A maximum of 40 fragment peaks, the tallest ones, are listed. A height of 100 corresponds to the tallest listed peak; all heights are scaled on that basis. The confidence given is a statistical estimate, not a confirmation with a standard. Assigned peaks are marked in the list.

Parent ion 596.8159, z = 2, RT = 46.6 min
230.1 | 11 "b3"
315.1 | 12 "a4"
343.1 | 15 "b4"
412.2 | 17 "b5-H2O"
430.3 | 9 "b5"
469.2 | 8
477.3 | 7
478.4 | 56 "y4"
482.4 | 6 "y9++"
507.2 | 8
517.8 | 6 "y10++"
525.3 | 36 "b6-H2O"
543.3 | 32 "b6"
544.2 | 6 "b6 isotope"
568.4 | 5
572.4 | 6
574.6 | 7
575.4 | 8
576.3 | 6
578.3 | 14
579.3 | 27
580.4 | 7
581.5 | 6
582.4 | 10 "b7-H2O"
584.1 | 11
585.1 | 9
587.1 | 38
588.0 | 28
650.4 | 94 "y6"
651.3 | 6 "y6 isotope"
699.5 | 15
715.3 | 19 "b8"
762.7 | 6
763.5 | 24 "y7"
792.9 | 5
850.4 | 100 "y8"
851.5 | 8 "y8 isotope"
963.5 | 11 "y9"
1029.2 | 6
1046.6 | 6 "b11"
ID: SAAISIGDPSFK 0.99
Modifications: none | Calculated monoisotopic mass: 1191.6136 Da | Precursor mass error: +3.1 ppm | Backbone bonds with an ion: 7 of 11 | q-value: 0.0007 | Precursor neutral mass: 1191.617 Da

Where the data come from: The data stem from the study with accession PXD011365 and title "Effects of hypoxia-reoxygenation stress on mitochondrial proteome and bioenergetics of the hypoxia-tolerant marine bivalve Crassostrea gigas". Sample organism: Magallana gigas. Recorded for this sample: material: gill mitochondria. Digested with trypsin. Spectra were acquired by CID fragmentation. MS2 resolution: low (0.5 m/z tolerance).